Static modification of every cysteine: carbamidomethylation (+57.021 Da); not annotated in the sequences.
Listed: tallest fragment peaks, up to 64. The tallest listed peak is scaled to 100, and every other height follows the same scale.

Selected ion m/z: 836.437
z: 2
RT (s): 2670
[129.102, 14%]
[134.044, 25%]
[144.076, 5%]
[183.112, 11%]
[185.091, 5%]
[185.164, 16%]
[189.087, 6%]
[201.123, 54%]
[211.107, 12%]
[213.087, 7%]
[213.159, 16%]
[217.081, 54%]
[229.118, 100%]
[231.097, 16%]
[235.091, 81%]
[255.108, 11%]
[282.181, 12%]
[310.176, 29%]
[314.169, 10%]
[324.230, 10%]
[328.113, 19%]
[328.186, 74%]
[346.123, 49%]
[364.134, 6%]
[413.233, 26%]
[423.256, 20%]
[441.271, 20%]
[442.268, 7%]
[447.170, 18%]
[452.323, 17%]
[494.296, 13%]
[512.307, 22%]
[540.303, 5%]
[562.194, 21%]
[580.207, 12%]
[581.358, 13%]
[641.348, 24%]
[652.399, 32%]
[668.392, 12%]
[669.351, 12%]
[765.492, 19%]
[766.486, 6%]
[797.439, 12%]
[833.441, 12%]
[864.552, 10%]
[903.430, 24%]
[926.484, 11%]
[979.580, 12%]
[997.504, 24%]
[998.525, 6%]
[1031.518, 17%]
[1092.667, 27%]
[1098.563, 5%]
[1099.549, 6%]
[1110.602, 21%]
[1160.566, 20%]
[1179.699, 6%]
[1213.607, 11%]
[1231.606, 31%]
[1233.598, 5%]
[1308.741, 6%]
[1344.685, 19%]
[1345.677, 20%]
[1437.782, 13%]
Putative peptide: EVVLAEKPLISEETD - 99%
Mods: none; Molecular formula: C73H122N16O28; Calculated mass: 1670.8614 Da; Explained intensity: 74%; Cleavages seen: 12 of 14; Source protein: AP-1 complex subunit beta-1 (AP1B1, Q10567); Species: Homo sapiens; Stretches of unproven order: E1-V2, P8-L9
Assignments: 229.118 (b_2), 235.091 (y_2), 328.186 (b_3), 201.123 (a_2), 217.081 (y_2-H2O), 346.123 (y_3-H2O), 1231.606 (y_11), 310.176 (b_3-H2O), 1092.667 (b_10), 134.044 (y_1), 641.348 (b_6), 903.430 (y_8), 512.307 (b_5), 562.194 (y_5-H2O), 1345.677 (y_12 isotope), 441.271 (b_4), 1160.566 (y_10), 423.256 (b_4-H2O), 1344.685 (y_12), 447.170 (internal-SEET), 1031.518 (y_9), 452.323 (internal-KPLI), 185.164 (internal-VL-CO), 231.097 (internal-ET), 213.159 (internal-VL), 1437.782 (b_13), 494.296 (b_5-H2O), 979.580 (b_9), 211.107 (b_2-H2O), 580.207 (y_5), 324.230 (internal-PLI), 314.169 (internal-LAE), 213.087 (internal-ET-H2O), 442.268 (internal-LAEK), 364.134 (y_3), 1308.741 (b_12), 1179.699 (b_11), 540.303 (internal-PLISE)

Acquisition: Taxon: Homo sapiens. Fragmentation used: HCD.